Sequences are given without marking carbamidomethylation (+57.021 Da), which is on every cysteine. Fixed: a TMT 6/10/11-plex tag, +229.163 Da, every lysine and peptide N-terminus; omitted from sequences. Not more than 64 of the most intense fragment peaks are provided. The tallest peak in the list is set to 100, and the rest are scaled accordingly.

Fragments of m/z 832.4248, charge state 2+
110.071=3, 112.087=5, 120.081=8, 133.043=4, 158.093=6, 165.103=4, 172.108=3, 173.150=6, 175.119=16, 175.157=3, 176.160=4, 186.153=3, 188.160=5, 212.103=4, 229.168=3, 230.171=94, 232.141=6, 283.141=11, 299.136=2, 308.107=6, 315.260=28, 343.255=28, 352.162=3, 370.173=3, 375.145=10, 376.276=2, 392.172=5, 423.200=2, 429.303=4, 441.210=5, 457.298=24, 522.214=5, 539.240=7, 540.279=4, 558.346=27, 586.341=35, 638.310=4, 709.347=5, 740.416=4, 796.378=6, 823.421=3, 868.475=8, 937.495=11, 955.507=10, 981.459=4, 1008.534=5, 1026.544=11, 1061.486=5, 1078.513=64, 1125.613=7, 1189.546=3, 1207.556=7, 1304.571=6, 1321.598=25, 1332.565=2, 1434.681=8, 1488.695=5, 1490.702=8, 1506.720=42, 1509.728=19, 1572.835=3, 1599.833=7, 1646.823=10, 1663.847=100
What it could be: {"INEPGQSAVFCGR": 0.99}
Elemental formula: C68[13C]4H115N20[15N]O22S
Precursor error: -0.0 ppm
Matched intensity: 80%
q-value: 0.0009
From protein: E3 ubiquitin-protein ligase HERC2 (HERC2, O95714)
Organism: Homo sapiens
Neutral mass: 1662.835 Da
Order taken from the database: none
Peak labels: R-NH3 immonium (112.087) | F immonium (120.081) | C(cam) immonium (133.043) | y1-NH3+ (158.093) | y1+ (175.119) | intact tag (230.171) | y2+ (232.141) | internal PGQ (283.141) | internal FC (308.107) | a1+ (315.260) | b1+ (343.255) | internal PGQS (370.173) | y3-NH3+ (375.145) | y3+ (392.172) | a2+ (429.303) | internal PGQSA (441.210) | b2+ (457.298) | y4-NH3+ (522.214) | y4+ (539.240) | internal PGQSAV (540.279) | a3+ (558.346) | b3+ (586.341) | y5+ (638.310) | y6+ (709.347) | b5+ (740.416) | y7+ (796.378) | parent-H2O++ (823.421) | b6+ (868.475) | b7-H2O+ (937.495) | b7+ (955.507) | y9+ (981.459) | b8-H2O+ (1008.534) | b8+ (1026.544) | y10-NH3+ (1061.486) | y10+ (1078.513) | b9+ (1125.613) | y11-H2O+ (1189.546) | y11+ (1207.556) | y12-NH3+ (1304.571) | y12+ (1321.598) | parent+ (1663.847)

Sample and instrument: Species: Homo sapiens. Recorded for this sample: strain: iPSC line with NKX2-1 GFP and SFTPC tdTomato reporters; material: iPSC-derived alveolar epithelial type 2 cells; genotype: doxycycline-inducible KRAS G12D in AAVS1; extract: whole proteome; tmt mix: doxycycline vs vehicle. Cleavage enzyme: trypsin. Instrument used: Q Exactive HF-X. The peak lists were processed by MaxQuant, which moves fragments of known charge to their 1+ m/z.